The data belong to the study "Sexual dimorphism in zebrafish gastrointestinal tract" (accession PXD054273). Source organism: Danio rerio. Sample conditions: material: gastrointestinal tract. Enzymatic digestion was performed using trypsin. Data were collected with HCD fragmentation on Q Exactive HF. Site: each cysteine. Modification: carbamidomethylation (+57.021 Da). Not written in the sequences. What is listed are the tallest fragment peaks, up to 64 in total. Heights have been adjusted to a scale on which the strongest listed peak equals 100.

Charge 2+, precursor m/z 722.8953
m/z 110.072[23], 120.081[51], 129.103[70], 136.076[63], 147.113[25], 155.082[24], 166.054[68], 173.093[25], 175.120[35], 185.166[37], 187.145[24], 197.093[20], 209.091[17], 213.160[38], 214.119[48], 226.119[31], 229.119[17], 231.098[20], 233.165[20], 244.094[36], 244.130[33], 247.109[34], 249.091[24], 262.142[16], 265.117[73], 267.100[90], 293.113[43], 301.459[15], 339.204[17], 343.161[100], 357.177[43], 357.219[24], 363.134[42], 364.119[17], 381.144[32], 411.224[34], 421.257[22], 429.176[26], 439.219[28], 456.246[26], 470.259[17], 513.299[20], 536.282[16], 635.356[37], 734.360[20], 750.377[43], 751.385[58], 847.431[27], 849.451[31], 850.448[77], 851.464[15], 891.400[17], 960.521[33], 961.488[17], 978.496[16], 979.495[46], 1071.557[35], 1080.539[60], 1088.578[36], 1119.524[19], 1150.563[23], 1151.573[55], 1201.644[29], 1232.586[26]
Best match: DKIQLINNMLDK, 99%
Molecular formula: C62H109N17O20S
Mass error: +0.3 ppm
Matched intensity: 19%
Cleavages seen: 8 of 11
Precursor neutral mass: 1443.776 Da
Order not shown by the fragments: D1-K2, M9-L10
Annotated peaks: y1-H2O 129.10 | y1 147.11 | b2-H2O 226.12 | b2 244.13 | y2 262.14 | b3-H2O 339.20 | b3 357.22 | b8++ 470.26 | y9-NH3++ 536.28 | y6 734.36 | y7 847.43 | y8 960.52 | y9-NH3 1071.56 | y9 1088.58 | y10 1201.64
Probably mixed in: EYATEVDVDFVR/2 at m/z 721.84, with y1 175.12 | b2 293.11 | y3 421.26 | y5 635.36 | y6 750.38 | y7 849.45 | y8 978.50